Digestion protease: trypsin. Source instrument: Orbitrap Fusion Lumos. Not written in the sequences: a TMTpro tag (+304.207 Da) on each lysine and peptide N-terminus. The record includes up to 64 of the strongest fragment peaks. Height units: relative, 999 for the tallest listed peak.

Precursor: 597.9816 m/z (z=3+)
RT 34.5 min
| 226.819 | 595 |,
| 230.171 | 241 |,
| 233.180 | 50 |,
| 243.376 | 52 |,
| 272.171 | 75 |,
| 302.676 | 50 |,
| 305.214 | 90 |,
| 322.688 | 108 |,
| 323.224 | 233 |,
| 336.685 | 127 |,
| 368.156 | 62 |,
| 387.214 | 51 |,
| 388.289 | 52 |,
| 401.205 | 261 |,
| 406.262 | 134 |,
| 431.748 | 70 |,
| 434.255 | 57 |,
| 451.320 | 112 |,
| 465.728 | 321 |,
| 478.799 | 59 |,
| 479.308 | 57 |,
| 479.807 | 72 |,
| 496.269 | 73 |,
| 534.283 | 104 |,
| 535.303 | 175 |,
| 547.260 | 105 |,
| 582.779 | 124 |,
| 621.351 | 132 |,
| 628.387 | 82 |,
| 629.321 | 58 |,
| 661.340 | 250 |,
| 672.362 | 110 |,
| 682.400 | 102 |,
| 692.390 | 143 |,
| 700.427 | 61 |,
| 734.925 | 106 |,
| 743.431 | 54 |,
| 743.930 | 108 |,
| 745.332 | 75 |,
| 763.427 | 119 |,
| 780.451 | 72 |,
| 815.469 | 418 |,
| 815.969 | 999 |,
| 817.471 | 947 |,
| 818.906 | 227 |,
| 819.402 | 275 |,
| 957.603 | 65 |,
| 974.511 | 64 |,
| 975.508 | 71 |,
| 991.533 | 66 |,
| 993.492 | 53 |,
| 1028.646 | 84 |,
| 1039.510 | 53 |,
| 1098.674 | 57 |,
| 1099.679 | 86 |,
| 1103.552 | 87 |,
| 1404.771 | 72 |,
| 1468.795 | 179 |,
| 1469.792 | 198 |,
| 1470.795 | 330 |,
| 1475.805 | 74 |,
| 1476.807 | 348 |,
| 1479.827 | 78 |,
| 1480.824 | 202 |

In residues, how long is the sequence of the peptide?
It contains 12 residues.

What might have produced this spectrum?
1) ETHEEYALSRPR | 99%

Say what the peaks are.
y2 +PR at 272.171; y5 +LSR at 628.387; y7++ +YA at 431.748; y8 +E at 991.533; y8++ at 496.269; y10++ +HE at 629.321; b1 +E at 434.255; b2 +T at 535.303; b3 +H at 672.362; b3++ at 336.685; b4++ +E at 401.205; b5++ +E at 465.728; b6++ +Y at 547.260; b7++ +A at 582.779; y6-NH3 at 682.400; y8-NH3 at 974.511; y9-NH3 at 1103.552; a1 at 406.262; internal-THE at 368.156; whole tag at 305.214; y8-NH3 isotope at 975.508

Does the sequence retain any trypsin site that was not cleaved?
Missed sites: 0.

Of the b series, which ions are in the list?
b1, b2, b3, b4, b5, b6 and b7.

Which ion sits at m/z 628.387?
m/z 628.387 is labelled y5, which refers to the last 5 residues (LSRPR), charge 1+.